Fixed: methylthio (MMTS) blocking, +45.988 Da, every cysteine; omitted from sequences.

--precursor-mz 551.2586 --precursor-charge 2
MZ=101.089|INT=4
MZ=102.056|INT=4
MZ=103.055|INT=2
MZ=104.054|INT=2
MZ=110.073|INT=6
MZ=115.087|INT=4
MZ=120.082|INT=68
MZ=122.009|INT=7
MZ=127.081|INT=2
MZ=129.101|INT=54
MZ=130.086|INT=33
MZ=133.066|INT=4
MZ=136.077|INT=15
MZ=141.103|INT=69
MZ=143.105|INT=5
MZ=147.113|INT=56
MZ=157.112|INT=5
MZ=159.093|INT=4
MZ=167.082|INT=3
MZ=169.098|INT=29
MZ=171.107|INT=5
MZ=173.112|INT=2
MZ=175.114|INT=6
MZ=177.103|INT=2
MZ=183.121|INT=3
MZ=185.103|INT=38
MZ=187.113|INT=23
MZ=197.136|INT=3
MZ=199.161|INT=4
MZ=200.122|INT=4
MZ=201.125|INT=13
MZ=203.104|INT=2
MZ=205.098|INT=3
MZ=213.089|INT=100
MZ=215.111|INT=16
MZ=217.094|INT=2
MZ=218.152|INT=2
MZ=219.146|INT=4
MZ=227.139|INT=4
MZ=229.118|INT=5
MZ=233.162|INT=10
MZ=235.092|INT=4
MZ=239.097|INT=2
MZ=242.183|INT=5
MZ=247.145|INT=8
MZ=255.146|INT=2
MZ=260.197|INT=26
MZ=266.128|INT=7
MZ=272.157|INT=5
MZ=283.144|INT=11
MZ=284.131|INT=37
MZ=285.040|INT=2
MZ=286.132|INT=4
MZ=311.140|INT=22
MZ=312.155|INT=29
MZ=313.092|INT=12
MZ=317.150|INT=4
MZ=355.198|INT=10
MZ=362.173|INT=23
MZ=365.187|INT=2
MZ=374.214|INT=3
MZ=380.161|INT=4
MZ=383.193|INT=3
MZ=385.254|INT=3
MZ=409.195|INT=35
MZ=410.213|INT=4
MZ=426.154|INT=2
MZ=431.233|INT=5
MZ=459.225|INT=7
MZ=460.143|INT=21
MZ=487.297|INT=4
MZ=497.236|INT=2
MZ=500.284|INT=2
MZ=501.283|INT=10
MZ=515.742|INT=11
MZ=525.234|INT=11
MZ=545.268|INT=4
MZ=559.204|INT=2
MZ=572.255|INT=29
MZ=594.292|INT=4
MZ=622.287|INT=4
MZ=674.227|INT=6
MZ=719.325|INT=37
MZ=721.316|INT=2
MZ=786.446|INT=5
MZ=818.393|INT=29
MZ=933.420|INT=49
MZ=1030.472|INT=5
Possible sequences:
- APDVFYCLK, probability 0.99
Formula: C51H76N10O13S2
Precursor error: -0.8 ppm
Matched intensity: 68%
Precursor neutral mass: 1100.503 Da
Stretches of unproven order: none
Matched peaks:
147.11 y1
260.20 y2
409.20 y3
572.26 y4
719.33 y5
818.39 y6
933.42 y7
1030.47 y8
515.74 y8^2+
169.10 b2
383.19 b4
129.10 y1-H2O
130.09 y1-NH3
365.19 b4-H2O
141.10 a2
355.20 a4
213.09 PD internal
247.15 VF internal
283.14 FY-CO internal
311.14 FY internal
312.16 PDV internal
362.17 DVF internal
426.15 YCL internal
459.23 PDVF internal
525.23 DVFY internal
559.20 VFYC internal
622.29 PDVFY internal
120.08 immonium F
136.08 immonium Y

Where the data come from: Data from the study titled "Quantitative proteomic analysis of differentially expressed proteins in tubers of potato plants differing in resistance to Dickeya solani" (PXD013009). In terms of species, the sample is from Solanum tuberosum. Sample details: material: tuber tissue. The protease used was trypsin. Which instrument? Q Exactive.